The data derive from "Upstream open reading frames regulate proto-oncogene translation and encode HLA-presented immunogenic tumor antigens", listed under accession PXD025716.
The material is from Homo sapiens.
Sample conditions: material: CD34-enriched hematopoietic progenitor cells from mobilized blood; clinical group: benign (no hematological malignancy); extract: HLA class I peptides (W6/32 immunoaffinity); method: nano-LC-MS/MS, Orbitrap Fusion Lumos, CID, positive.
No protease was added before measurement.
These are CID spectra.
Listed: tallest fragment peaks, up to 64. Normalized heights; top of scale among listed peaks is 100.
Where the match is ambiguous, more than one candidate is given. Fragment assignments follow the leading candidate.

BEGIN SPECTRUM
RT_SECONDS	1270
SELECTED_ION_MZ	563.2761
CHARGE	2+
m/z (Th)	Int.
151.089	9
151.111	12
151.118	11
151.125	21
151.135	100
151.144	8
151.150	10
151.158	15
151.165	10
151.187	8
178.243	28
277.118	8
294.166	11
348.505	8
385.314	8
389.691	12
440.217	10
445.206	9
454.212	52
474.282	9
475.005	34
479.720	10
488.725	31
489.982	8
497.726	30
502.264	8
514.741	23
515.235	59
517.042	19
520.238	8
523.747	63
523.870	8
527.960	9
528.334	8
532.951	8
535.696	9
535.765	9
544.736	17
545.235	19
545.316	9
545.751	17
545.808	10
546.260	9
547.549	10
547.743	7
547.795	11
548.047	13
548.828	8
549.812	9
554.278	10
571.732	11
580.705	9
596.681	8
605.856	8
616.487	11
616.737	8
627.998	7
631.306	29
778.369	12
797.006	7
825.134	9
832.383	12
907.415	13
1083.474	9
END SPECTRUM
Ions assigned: y7 = 832.383, b2 +HR = 294.166, b4 +HA = 502.264, b5 +E = 631.306, b6 +F = 778.369, b6 2+ = 389.691, b7 +E = 907.415, b7 2+ = 454.212, b8 2+ +S = 497.726, b7-H2O 2+ = 445.206, b8-H2O 2+ = 488.725
Proposed peptide: HRHAEFESL
Conf.: 0.99
Close rivals: -
Modifications: none
Monoisotopic mass: 1124.5363 Da
Precursor mass error: +1.2 ppm
Intensity explained: 22%
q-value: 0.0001
Protein: Lipopolysaccharide-responsive and beige-like anchor protein (LRBA, P50851)
Species: Homo sapiens
Residues whose order the peaks leave open: H1-R2, H3-A4